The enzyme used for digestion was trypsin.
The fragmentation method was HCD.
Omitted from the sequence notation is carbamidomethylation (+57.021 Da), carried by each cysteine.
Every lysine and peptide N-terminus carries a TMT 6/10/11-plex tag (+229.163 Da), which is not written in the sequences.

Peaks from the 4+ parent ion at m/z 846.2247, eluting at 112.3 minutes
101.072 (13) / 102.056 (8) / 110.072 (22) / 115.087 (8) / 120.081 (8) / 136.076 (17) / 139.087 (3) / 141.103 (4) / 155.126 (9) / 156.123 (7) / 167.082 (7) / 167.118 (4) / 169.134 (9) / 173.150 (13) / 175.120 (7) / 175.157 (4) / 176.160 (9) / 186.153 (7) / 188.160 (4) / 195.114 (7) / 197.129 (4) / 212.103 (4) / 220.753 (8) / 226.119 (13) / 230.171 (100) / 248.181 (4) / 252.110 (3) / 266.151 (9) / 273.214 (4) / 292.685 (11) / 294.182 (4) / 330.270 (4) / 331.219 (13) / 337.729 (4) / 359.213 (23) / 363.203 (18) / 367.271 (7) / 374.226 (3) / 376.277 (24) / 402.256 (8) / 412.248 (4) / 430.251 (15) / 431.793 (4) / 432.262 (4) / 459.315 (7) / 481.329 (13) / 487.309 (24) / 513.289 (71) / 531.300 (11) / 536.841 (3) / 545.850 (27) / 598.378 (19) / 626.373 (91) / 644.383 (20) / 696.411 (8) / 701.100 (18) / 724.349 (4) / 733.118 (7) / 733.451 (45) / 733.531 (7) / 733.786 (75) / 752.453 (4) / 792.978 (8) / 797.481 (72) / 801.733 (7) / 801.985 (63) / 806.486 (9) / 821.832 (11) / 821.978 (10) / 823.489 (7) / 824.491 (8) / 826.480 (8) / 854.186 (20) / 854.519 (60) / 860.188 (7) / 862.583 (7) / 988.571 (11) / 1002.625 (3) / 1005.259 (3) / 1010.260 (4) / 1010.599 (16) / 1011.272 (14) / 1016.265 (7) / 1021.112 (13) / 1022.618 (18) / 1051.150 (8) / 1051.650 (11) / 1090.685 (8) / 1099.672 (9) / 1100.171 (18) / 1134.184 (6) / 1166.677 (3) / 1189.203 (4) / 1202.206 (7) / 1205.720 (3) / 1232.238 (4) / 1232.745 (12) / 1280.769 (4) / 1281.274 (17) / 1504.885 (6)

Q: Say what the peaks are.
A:
376.277,y1
733.531,y2
367.271,y2^2
862.583,y3
431.793,y3^2
481.329,y4^2
1090.685,y5
545.850,y5^2
1205.720,y6
696.411,y8^2
1504.885,y9
1002.625,y12^2
1051.150,y13^2
701.100,y13^3
1099.672,y14^2
733.451,y14^3
359.213,b1
430.251,b2
724.349,b4
536.841,y5-18^2
644.383,y7-17^2
1134.184,y15-98^2
1232.238,y17-98^2
1280.769,y18-98^2
513.289,b3-98
626.373,b4-98
331.219,a1
402.256,a2
294.182,int PPV
102.056,imm E
230.171,cleaved tag
733.786,y14^3 isotope
1051.650,y13^2 isotope
1100.171,y14^2 isotope

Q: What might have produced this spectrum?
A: EAT(ph)LPPVS(ph)PPKAALSVDEVEKK
P(correct): 0.99

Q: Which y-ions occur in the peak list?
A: y1, y2, y3, y4, y5, y6, y8, y9, y12, y13 and y14.

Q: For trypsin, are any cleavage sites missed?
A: 2, after K11 and K21.

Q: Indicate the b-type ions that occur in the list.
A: b1, b2 and b4.

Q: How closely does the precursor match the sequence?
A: Error in ppm: +8.2 (calculated m/z 846.2178).